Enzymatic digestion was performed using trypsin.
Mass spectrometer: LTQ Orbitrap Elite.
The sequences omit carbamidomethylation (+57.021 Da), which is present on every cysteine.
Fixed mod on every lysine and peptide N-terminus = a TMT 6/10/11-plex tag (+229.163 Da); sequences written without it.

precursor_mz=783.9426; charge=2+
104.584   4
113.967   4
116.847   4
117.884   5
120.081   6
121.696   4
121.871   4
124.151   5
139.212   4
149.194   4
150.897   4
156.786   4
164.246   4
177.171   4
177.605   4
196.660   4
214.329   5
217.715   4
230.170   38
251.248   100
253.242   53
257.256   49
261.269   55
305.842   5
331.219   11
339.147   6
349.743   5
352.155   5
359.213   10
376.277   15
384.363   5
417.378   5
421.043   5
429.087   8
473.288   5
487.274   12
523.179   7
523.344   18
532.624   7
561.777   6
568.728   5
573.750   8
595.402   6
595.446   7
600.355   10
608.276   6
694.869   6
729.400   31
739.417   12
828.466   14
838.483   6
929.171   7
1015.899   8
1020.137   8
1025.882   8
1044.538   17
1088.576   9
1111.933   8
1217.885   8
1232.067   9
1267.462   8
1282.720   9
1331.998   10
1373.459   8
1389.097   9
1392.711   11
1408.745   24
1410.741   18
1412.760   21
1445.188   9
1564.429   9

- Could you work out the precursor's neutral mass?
  The calculation (m/z − 1.00728) × 2 returns 1565.871 Da.

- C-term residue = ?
  That is lysine (K).

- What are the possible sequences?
  EQLEVTDFK (very strong, 99%)

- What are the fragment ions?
  230.170 [tag ion]; 729.400 [b4]; 523.344 [y2]; 1044.538 [b7]; 376.277 [y1]; 828.466 [b5]; 739.417 [y4]; 487.274 [b2]; 331.219 [a1]; 359.213 [b1]; 600.355 [b3]; 838.483 [y5]; 120.081 [F immonium]

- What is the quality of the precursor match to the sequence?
  The expected m/z is 783.9426, making the error 0.0 ppm.

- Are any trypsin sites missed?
  No.